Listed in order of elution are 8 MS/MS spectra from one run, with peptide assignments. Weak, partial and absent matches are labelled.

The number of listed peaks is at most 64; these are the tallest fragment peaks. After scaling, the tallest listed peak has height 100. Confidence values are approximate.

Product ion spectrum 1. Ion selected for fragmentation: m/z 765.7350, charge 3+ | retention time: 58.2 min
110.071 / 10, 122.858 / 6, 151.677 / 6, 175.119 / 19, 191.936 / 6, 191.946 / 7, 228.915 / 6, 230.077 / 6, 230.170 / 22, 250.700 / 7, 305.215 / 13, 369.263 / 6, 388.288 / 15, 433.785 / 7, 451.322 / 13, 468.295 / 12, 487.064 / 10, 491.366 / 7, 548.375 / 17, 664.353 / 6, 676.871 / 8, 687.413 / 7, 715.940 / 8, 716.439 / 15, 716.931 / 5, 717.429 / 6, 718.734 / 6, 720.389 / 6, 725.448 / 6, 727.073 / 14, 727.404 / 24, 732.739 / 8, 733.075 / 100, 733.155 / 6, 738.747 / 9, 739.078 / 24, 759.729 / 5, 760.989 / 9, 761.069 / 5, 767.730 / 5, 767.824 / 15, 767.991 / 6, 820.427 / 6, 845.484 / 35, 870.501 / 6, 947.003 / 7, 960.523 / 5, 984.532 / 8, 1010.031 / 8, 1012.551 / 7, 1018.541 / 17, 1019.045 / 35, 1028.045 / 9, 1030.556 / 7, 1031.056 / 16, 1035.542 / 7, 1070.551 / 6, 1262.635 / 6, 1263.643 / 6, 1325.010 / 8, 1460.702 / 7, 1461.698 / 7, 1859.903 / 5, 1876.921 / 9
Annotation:
175.12	y1
687.41	y7
845.48	y9
960.52	y10
1262.64	y13
369.26	b1++
433.79	b2++
1460.70	y15-H3PO4
468.30	b3-H3PO4++
676.87	b7-H3PO4++
720.39	b8-H3PO4++
733.08	parent-H3PO4+++
759.73	parent-H2O+++
305.22	intact tag
1263.64	y13 13C
1461.70	y15-H3PO4 13C
Candidates, best first:
1) (+304.21)-K(+304.21)ES(+79.97)SNTDSAGALGTLR | 98%
Protein match: Nitric oxide synthase 3 (Nos3, P70313)

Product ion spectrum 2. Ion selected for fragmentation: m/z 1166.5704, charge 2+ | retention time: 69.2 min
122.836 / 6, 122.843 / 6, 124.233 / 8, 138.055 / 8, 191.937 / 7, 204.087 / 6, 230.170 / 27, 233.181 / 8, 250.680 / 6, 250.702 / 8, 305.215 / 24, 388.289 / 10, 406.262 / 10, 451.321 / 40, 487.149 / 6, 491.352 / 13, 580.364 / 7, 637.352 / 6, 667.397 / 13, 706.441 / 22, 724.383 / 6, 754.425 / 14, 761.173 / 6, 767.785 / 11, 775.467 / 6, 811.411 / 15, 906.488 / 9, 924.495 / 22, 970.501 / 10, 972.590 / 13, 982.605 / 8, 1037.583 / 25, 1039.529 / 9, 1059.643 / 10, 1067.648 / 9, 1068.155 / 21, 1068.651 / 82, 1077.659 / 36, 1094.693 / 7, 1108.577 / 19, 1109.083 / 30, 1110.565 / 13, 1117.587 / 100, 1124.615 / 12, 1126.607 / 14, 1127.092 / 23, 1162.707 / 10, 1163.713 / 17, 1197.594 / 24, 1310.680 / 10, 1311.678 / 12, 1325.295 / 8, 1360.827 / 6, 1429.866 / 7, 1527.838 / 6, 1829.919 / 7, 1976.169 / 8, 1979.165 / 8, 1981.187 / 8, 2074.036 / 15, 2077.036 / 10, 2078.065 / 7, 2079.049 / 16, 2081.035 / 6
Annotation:
451.32	y1
580.36	y2
667.40	y3
754.43	y4
970.50	y6
406.26	b1
637.35	b4
724.38	b5
811.41	b6
924.50	b7
1037.58	b8
1124.62	b9
1039.53	y7-H3PO4
1110.57	y8-H3PO4
1197.59	y9-H3PO4
1310.68	y10-H3PO4
906.49	b7-H2O
1117.59	parent-H3PO4++
305.22	intact tag
1311.68	y10-H3PO4 13C
Candidates, best first:
1) (+304.21)-TGSSSSILSAS(+79.97)SESSEK(+304.21) | 95%
Protein match: Adenomatous polyposis coli protein (Apc, Q61315)

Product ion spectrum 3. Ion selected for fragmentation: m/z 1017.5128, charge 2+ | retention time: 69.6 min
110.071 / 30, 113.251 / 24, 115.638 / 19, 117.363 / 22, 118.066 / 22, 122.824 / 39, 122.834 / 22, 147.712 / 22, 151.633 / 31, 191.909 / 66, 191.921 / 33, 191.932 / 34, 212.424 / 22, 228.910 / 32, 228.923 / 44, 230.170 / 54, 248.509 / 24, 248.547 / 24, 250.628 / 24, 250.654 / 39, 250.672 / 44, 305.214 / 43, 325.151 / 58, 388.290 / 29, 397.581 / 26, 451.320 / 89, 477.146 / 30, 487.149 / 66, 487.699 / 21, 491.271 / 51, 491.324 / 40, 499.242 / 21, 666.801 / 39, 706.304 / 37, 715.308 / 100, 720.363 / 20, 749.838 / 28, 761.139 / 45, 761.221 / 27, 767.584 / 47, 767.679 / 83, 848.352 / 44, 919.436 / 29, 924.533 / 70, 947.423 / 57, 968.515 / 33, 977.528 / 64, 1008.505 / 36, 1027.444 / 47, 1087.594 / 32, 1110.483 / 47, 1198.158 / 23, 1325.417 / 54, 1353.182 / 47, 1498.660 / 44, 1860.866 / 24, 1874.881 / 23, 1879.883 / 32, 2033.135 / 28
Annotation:
451.32	y1
924.53	y6
1087.59	y7
848.35	b4
947.42	b5
1110.48	b6
968.52	parent-H3PO4++
1008.51	parent-H2O++
305.21	intact tag
Candidates, best first:
1) (+304.21)-EGY(+79.97)NVYGTESVK(+304.21) | 90%
Protein match: Glutamate receptor 3 (Gria3, Q9Z2W9)

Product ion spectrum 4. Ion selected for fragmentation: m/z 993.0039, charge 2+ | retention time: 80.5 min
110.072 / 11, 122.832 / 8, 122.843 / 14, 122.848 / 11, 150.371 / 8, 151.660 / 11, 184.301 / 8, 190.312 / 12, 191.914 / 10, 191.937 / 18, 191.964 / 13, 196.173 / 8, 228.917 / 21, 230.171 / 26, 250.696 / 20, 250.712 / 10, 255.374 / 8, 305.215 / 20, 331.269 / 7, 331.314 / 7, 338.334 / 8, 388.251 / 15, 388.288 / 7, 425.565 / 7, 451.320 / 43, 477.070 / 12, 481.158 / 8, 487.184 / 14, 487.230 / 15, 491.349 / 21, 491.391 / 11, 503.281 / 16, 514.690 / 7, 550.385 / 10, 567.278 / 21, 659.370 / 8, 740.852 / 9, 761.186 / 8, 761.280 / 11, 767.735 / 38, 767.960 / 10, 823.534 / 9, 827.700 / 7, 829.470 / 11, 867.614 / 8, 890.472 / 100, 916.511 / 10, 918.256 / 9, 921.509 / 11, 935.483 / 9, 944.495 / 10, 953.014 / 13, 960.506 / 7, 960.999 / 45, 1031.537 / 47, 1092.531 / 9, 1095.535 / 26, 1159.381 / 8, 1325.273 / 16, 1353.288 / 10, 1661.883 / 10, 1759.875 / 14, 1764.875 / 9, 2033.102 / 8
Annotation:
451.32	y1
550.39	y2
890.47	y4
1092.53	y6
567.28	b2
1095.54	b8
503.28	b2-CH4SO
659.37	b4-CH4SO
829.47	b6-CH4SO
916.51	b7-CH4SO
1031.54	b8-CH4SO
961.00	parent-CH4SO++
305.22	intact tag
Candidates, best first:
1) (+304.21)-M(+15.99)DVGGLSDPY(+79.97)VK(+304.21) | 90%

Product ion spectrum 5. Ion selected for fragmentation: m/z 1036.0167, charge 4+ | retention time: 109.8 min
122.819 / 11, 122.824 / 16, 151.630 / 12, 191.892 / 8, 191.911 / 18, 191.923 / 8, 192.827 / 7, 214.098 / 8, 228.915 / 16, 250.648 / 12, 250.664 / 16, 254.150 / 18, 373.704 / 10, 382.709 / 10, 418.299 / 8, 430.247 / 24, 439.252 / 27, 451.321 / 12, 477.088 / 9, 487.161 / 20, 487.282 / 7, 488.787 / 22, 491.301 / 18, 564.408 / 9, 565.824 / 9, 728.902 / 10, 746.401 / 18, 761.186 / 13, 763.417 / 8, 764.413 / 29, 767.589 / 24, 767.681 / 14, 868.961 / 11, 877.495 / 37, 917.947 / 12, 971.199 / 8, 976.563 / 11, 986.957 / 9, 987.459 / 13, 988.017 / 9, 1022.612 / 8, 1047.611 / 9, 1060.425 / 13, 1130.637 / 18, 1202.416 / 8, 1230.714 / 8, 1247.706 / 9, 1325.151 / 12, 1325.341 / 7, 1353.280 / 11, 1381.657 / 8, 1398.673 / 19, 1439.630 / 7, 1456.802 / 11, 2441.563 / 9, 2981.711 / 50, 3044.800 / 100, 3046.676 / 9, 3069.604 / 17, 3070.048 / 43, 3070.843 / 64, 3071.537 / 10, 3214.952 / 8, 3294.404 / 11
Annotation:
451.32	y1
564.41	y2
1022.61	y6
1456.80	y10
728.90	y10++
917.95	y13++
764.41	b5
877.50	b6
976.56	b7
1047.61	b8
1247.71	b10
763.42	y11-H3PO4++
868.96	y13-H3PO4++
1398.67	y22-H3PO4++
746.40	b5-H2O
1130.64	b9-H2O
Candidates, best first:
1) (+304.21)-SEVGSLVATVPENC(+57.02)STEEIPNS(+79.97)PHAETEVEIK(+304.21) | 90%
Protein match: Trimethylguanosine synthase (Tgs1, Q923W1)

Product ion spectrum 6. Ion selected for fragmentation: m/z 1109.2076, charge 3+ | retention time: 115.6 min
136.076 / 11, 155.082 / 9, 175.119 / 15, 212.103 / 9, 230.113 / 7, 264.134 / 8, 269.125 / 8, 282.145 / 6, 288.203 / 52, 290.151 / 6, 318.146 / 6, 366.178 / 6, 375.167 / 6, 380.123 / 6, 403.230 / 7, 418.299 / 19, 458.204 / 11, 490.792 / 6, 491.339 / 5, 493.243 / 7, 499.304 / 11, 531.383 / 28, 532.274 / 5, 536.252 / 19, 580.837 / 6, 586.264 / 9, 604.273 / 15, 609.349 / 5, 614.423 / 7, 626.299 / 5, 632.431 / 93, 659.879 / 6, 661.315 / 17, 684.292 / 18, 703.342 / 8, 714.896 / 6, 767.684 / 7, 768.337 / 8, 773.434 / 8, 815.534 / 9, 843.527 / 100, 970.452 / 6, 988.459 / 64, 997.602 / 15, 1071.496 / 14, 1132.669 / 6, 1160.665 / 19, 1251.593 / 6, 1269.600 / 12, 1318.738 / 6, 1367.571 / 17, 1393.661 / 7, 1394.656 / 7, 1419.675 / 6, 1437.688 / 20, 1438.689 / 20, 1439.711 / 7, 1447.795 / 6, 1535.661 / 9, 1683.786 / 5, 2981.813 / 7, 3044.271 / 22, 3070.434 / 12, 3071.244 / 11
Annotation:
175.12	y1
288.20	y2
403.23	y3
532.27	y4
661.32	y5
988.46	y8
1367.57	y11
684.29	y11++
1535.66	y13
768.34	y13++
418.30	b1
531.38	b2
632.43	b3
843.53	b5
997.60	b7
1160.67	b8
1318.74	b10
970.45	y8-H2O
1071.50	y9-H3PO4
536.25	y9-H3PO4++
1269.60	y11-H3PO4
1437.69	y13-H3PO4
614.42	b3-H2O
815.53	a5
1132.67	a8
155.08	int(PG)
212.10	int(PN)
230.11	int(TQ)
269.13	int(NPG)
318.15	int(PGY)
366.18	int(PNPG)
375.17	int(PGYG)
380.12	int(PTT(+79.97))
586.26	int(PNPGYG)
604.27	int(PGYGTQ)
136.08	immonium Y
1438.69	y13-H3PO4 13C
Candidates, best first:
1) (+304.21)-LLTPNPGYGTQVGTSPAPTT(+79.97)PTEEEDLR | 98%
Protein match: Mucolipin-1 (Mcoln1, Q99J21)

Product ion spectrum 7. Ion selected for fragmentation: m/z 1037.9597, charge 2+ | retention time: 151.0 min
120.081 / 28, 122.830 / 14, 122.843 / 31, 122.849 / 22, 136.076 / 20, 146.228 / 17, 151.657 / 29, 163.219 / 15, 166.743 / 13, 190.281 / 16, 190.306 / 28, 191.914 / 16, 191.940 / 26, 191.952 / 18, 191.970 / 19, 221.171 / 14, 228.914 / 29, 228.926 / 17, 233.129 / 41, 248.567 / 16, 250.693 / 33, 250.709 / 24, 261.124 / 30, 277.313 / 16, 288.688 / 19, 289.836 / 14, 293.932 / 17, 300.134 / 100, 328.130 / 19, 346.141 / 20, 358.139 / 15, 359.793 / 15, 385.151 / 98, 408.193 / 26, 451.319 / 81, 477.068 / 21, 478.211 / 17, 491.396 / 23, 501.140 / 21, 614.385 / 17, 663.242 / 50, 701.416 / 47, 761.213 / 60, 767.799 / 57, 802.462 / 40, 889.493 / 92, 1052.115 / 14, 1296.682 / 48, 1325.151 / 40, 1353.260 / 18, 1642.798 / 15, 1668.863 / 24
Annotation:
451.32	y1
614.39	y2
701.42	y3
802.46	y4
889.49	y5
1296.68	y8
501.14	b4
346.14	b3-H3PO4
761.21	b6-H2O
408.19	int(PYF)
120.08	immonium F
136.08	immonium Y
Candidates, best first:
1) (+42.01)-SS(+79.97)FGYDPYFSTSYK(+304.21) | 60%
2) (+42.01)-S(+79.97)SFGYDPYFSTSYK(+304.21) | 35%
Protein match: Neurofilament light polypeptide (Nefl, P08551)

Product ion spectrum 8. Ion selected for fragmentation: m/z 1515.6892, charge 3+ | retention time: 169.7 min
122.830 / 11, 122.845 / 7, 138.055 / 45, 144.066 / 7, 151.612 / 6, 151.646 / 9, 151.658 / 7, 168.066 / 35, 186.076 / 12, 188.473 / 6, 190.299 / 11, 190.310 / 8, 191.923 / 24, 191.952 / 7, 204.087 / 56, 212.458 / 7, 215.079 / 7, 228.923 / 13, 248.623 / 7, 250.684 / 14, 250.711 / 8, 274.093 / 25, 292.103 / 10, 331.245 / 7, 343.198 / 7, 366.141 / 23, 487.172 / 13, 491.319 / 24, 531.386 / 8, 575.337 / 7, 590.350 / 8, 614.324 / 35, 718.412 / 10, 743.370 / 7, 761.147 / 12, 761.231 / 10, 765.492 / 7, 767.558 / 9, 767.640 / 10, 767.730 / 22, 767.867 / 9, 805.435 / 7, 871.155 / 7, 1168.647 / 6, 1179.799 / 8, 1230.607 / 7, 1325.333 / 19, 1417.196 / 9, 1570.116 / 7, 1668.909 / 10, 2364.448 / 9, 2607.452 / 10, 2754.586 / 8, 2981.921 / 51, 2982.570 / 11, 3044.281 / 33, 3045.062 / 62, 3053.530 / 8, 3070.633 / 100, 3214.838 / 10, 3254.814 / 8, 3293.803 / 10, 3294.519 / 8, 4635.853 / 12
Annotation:
614.32	y6
743.37	y7
590.35	b3
718.41	b5
805.44	b6
491.32	a2
Candidates, best first:
1) (+304.21)-DVAGASWGNVSGEEEEEEDGPAVLVEQLTDS(+79.97)AM(+15.99)EPTGPSR | 40%
2) (+304.21)-DVAGASWGNVSGEEEEEEDGPAVLVEQLT(+79.97)DSAM(+15.99)EPTGPSR | 15%
3) (+304.21)-DVAGASWGNVS(+79.97)GEEEEEEDGPAVLVEQLTDSAM(+15.99)EPTGPSR | 5%
4) other | 40%

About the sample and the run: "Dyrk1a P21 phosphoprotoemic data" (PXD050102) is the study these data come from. Sample species: Mus musculus. Sample details: material: whole brain; time: postnatal day 21; extract: phosphopeptide immunoaffinity enrichment. The enzyme used for digestion was trypsin. Run on Orbitrap Fusion, fragmented with HCD.